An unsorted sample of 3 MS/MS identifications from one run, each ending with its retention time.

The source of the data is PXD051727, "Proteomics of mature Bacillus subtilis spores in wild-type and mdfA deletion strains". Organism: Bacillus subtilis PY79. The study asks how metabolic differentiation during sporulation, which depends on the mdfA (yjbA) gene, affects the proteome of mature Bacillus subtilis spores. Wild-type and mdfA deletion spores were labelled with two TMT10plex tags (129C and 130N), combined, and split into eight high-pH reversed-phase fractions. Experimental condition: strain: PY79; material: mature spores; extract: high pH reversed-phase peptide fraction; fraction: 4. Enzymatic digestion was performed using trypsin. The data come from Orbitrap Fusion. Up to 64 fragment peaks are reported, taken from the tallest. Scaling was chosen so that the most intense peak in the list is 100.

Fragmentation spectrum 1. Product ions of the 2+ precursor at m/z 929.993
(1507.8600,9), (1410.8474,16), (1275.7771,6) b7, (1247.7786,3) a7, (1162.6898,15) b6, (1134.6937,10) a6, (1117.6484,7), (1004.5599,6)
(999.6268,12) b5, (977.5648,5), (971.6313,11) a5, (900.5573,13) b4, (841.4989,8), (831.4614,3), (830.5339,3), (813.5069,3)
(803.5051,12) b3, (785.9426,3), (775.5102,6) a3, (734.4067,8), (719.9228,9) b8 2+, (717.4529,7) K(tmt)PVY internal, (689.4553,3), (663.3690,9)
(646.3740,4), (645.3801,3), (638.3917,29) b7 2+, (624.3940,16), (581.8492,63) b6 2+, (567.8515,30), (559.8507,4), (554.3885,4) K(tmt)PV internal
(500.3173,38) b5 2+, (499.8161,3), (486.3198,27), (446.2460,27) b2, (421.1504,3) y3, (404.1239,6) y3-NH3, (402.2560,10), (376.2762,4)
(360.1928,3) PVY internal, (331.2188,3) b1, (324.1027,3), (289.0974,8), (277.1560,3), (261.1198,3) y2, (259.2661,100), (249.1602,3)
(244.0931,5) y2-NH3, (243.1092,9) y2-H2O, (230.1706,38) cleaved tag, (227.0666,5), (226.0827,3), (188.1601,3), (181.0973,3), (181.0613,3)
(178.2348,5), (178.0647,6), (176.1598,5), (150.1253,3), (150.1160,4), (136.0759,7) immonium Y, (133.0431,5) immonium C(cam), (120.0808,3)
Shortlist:
  (tmt)-TDK(tmt)PVYLYC(cam)QN (confidence 99%)
RT: 49.6 min

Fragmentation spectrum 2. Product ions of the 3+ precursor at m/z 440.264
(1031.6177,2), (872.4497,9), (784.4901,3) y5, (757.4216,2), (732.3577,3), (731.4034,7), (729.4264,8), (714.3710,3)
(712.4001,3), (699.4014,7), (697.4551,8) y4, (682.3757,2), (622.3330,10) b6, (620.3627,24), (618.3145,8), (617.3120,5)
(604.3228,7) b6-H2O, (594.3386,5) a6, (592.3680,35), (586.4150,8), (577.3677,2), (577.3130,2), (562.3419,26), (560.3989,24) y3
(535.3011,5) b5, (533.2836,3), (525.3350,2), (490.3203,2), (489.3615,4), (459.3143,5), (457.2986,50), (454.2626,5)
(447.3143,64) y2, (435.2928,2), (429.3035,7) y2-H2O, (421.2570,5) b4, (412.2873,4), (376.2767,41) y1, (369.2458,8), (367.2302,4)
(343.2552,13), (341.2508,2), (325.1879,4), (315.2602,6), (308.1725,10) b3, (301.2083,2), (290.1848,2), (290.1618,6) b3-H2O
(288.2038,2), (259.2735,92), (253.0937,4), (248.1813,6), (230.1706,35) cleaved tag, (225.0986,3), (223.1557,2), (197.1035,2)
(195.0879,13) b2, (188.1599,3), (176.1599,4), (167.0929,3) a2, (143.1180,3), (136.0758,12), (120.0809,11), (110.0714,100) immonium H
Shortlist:
  HGILNSHLAK(tmt) (confidence 99%)
RT: 28.4 min

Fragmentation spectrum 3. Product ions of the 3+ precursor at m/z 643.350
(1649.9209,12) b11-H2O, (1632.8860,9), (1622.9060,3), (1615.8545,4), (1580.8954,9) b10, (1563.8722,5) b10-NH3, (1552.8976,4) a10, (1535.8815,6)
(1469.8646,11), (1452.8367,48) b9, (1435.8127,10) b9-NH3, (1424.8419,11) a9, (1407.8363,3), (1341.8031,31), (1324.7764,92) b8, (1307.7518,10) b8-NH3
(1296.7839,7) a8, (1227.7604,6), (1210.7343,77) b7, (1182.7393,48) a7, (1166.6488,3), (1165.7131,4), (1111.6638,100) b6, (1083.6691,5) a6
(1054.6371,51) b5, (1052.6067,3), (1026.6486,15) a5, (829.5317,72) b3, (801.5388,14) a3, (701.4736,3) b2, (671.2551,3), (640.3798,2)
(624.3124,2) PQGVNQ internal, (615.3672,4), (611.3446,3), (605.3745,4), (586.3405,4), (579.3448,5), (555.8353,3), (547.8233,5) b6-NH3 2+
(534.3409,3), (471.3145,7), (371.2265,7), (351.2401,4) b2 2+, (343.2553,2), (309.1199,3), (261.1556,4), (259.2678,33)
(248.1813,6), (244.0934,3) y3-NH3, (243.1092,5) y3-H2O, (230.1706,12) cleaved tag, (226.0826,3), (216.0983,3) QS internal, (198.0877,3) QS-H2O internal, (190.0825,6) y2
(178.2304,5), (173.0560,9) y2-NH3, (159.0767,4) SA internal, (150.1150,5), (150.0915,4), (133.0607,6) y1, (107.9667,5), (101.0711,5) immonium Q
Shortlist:
  (tmt)-NK(tmt)QPQGVNQQSAGN (confidence 99%)
RT: 17.2 min